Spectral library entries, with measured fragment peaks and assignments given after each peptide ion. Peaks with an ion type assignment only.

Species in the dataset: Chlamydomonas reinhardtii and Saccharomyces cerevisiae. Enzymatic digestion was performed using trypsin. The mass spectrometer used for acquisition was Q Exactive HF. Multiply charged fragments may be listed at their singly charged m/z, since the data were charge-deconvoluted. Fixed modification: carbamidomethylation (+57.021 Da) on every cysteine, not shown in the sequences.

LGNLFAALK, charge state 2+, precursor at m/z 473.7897
84.081 6 imm. K-NH3
86.097 100 imm. L/I
87.056 9 imm. N
120.081 12 imm. F
129.102 11 y1-H2O
130.087 6 y1-NH3
143.118 9 a2
147.113 13 y1
171.113 17 b2
172.072 2 GN internal
200.140 6 NL-CO internal
219.112 2 FA internal
228.135 3 NL internal
242.187 1 y2-H2O
257.160 2 a3
260.197 7 y2
275.171 2 y5++
285.156 19 b3
290.150 9 FAA internal
331.234 10 y3
332.197 2 LFA internal
402.271 10 y4
446.238 2 NLFA internal
549.339 17 y5
662.421 6 y6
670.354 2 b7-NH3
776.466 6 y7
816.461 4 y8-NH3
833.488 15 y8
Confidence in the match: near certain

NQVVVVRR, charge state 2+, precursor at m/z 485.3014
72.081 4 imm. V
84.045 3 imm. Q-NH3
87.056 4 a1
101.071 2 imm. Q
112.087 2 imm. R-NH3
158.092 1 y1-NH3
175.119 16 y1
226.082 5 b2-NH3
243.109 14 b2
325.149 1 b3-NH3
342.177 6 b3
413.259 1 y3-NH3
512.331 3 y4-NH3
529.355 2 y4
611.397 5 y5-NH3
628.424 4 y5
710.464 3 y6-NH3
727.494 4 y6
795.484 2 b7
855.550 2 y7
969.593 100 prec
Confidence in the match: near certain

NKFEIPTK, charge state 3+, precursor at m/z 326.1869
70.066 25 imm. P
84.045 2 imm. E-H2O
84.081 20 imm. K-NH3
86.097 100 imm. L/I
102.056 4 imm. E
120.081 12 imm. F
129.102 21 y1-H2O
130.087 13 y1-NH3
147.113 27 y1
171.113 15 PT-CO internal
173.110 23 y3++
199.108 12 PT internal
226.119 9 b2-NH3
230.149 8 y2-H2O
243.145 11 b2
248.160 32 y2
249.122 4 FE-CO internal
277.117 6 FE internal
345.213 57 y3
390.214 8 b3
405.216 3 KFE internal
501.244 6 b4-H2O
502.231 7 b4-NH3
519.255 31 b4
Confidence in the match: near certain